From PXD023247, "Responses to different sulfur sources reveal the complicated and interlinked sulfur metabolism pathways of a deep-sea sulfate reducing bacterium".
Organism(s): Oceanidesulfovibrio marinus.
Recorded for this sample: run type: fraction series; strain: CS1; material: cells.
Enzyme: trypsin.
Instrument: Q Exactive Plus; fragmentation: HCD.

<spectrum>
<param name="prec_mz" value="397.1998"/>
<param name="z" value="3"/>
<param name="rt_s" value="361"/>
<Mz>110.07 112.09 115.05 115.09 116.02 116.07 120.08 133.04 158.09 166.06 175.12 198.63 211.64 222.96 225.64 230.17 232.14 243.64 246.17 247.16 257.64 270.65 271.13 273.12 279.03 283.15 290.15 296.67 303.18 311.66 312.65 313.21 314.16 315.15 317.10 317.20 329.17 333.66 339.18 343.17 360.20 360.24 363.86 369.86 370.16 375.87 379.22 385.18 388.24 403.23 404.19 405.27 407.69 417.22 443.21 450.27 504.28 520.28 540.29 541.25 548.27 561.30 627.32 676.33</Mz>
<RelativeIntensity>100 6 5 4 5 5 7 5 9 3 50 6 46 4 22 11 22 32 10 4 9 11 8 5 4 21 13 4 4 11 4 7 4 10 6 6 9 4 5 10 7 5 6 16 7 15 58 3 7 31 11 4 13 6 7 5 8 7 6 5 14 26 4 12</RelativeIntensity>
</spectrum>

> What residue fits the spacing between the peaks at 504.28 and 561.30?
Delta = 57.02; match: glycine (G) (residue mass 57.02).

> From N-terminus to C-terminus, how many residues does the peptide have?
Length: 8 residues.

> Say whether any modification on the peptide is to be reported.
Yes, record a TMT 6/10/11-plex tag on the N-terminus and oxidation on M1.

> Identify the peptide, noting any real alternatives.
[+229.1629]-M[+15.9949]HDGTLDR
Confidence in the match: probable, 95%

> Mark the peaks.
y1 175.12, y2 290.15, y3 403.23, y4 504.28, y5 561.30, y6 676.33, b2++ 257.64, b3++ 315.15, y1-NH3 158.09, y2-NH3 273.12, y4-H2O++ 243.64, b2-CH4SO 450.27, parent-CH4SO+++ 375.87, Imm-H 110.07, Imm-R-NH3 112.09, cleaved tag 230.17